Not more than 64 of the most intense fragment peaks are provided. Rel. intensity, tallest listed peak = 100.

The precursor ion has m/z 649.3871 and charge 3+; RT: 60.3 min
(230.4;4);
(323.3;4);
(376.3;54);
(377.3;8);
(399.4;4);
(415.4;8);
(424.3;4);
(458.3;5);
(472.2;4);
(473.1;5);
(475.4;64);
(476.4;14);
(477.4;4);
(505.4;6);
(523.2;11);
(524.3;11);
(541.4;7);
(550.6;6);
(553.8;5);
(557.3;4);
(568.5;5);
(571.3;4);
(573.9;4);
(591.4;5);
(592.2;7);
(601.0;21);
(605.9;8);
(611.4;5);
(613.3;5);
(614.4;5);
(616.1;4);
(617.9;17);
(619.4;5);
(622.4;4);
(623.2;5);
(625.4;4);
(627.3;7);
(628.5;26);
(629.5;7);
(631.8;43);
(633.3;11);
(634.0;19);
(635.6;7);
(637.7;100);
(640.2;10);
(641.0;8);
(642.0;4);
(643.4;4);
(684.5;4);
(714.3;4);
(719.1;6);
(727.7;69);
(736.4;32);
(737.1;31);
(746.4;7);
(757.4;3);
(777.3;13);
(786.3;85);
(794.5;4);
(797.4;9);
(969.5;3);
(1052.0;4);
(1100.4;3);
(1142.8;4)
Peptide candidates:
1) (tmt)-HFVALSTNTTK(ac)VK(tmt) [confident]
Source protein: Glucose-6-phosphate isomerase (GPI, P06744)
Residues: 242-254
Taxon: Homo sapiens
Measured neutral mass: 1945.139 Da
Residues whose order the peaks leave open: H1-V3, S6-T9, T10-K11
Peak annotations:
y1 376.3
y1 M+1 377.3
y2-NH3 458.3
y2 475.4
y2 M+1 476.4
y7-H2O++ or y7-NH3++ 523.2
b12+++ 524.3
b9++ 601.0
b3 613.3
y3-NH3 628.5
y3-NH3 M+1 629.5
y9++ 631.8
b4 684.5
b11++ 736.4
y4 746.4
b12-H2O++ or b12-NH3++ 777.3
b12++ 786.3
b5 797.4

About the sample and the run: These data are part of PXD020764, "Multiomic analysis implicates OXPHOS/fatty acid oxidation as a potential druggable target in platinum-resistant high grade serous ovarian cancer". The sample originates from Homo sapiens. Sample conditions: material: cells; health: high grade serous ovarian cancer; extract: acetyl-lysine peptide enrichment (acetylome); multiplexed conditions: cell line pairs (platinum-sensitive and resistant), carboplatin 8 h, 24 h or vehicle, plus bridge channel. Proteolysis was carried out with trypsin. Spectra were acquired by CID fragmentation; the instrument was Orbitrap Fusion. Low-resolution MS/MS; allow 0.5 m/z on fragment masses.